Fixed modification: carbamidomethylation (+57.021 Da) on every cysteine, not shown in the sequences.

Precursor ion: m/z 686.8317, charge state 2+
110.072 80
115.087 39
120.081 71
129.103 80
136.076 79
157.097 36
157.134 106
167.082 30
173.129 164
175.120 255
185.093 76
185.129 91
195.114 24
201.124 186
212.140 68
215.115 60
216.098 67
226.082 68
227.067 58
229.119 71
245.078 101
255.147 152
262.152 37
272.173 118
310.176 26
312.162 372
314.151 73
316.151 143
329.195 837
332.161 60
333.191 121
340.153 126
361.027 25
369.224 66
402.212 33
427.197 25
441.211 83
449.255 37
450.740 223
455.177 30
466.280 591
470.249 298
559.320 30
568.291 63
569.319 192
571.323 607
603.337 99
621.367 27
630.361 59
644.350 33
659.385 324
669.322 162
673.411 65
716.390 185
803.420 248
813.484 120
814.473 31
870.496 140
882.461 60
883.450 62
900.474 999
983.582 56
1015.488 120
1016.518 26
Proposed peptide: [Acetyl]-DSLDPSFVHASR [0.99]
Mods: acetylation on the N-terminus
Monoisotopic mass: 1371.6419 Da
Precursor mass error: +5.1 ppm
Precursor neutral mass: 1371.649 Da
Residues whose order the peaks leave open: D1-S2, L3-D4
Ion assignments: Imm-H at 110.072, Imm-F at 120.081, y1 at 175.120, b2-18 at 227.067, b2 at 245.078, y2 at 262.152, PSF-18 internal at 314.151, SLD internal at 316.151, PSF internal at 332.161, y3 at 333.191, b3-18 at 340.153, y7(2+) at 402.212, y8(2+) at 450.740, b4-18 at 455.177, y4 at 470.249, PSFVH internal at 568.291, y5 at 569.319, y6 at 716.390, y7 at 803.420, y8-18 at 882.461, y8-17 at 883.450, y8 at 900.474

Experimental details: The origin of the sample is Homo sapiens. Protein digestion was performed with trypsin. Dissociation method: HCD.